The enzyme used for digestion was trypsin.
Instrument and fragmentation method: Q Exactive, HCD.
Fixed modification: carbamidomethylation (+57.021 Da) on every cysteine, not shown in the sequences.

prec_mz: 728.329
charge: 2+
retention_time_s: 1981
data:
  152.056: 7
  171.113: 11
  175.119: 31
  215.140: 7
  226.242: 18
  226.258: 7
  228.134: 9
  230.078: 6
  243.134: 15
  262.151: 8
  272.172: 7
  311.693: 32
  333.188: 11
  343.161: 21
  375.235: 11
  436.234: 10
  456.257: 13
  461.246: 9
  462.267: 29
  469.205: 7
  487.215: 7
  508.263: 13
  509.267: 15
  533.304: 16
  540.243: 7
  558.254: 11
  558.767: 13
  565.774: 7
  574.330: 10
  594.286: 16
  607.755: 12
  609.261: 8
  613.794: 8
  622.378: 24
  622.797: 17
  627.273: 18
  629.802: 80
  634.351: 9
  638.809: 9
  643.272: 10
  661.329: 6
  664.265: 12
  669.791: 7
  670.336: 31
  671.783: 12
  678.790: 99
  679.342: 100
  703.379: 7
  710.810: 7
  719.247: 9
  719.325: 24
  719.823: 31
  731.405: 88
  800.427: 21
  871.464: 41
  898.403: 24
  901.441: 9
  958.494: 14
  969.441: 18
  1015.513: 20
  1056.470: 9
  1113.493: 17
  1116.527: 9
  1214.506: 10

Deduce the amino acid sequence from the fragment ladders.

A precursor at m/z 728.329 with charge 2+ means a neutral mass of 1454.643 Da.

y ions read from the C-terminal end; the starting point is water plus a proton (19.018):
y1 175.119: +156.101 = R
y3 375.235: +200.116 = a gap, perhaps L/I + S, or T + V
y4 462.267: +87.032 = S
y5 533.304: +71.037 = A
y6 634.351: +101.047 = T
y7 731.405: +97.054 = P
y8 898.403: +166.998 = S(+79.97)
y9 969.441: +71.038 = A
y10 1056.470: +87.029 = S
y11 1113.493: +57.023 = G
Last y -> MH+ (whole peptide): 342.16 = a gap that this step does not resolve

b-ion series, N-terminus onward, starting at 1.007 (a proton):
b2 171.113: +170.106 = a gap, perhaps A + V, or G + L/I
b3 228.134: +57.021 = G
b4 343.161: +115.027 = D
b6 487.215: +144.054 = a gap, perhaps G + S
b7 558.254: +71.039 = A

Partial sequence: [170.106 Da]GDGSAS(ph)PTAS[200.116 Da]R.

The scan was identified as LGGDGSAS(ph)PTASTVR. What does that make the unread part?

- LG: calculated 170.106, observed 170.106
- TV: calculated 200.116, observed 200.116
Peptide mass: 1454.640 Da (calculated).

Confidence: 99%
Fragment annotation: 171.113 [b2]; 175.119 [y1]; 228.134 [b3]; 230.078 [internal GGD]; 343.161 [b4]; 375.235 [y3]; 436.234 [y9-H3PO4++]; 462.267 [y4]; 469.205 [b6-H2O]; 487.215 [b6]; 508.263 [y11-H3PO4++]; 533.304 [y5]; 540.243 [b7-H2O]; 558.254 [b7]; 565.774 [y12-H3PO4++]; 594.286 [y13-H3PO4++]; 622.797 [y14-H3PO4++]; 627.273 [b8-H3PO4]; 634.351 [y6]; 643.272 [y13++]; 671.783 [y14++]; 679.342 [precursor-H3PO4++]; 719.325 [precursor-H2O++]; 719.823 [precursor-H2O++ 13C]; 731.405 [y7]; 800.427 [y8-H3PO4]; 871.464 [y9-H3PO4]; 898.403 [y8]; 958.494 [y10-H3PO4]; 969.441 [y9]; 1015.513 [y11-H3PO4]; 1056.470 [y10]; 1113.493 [y11]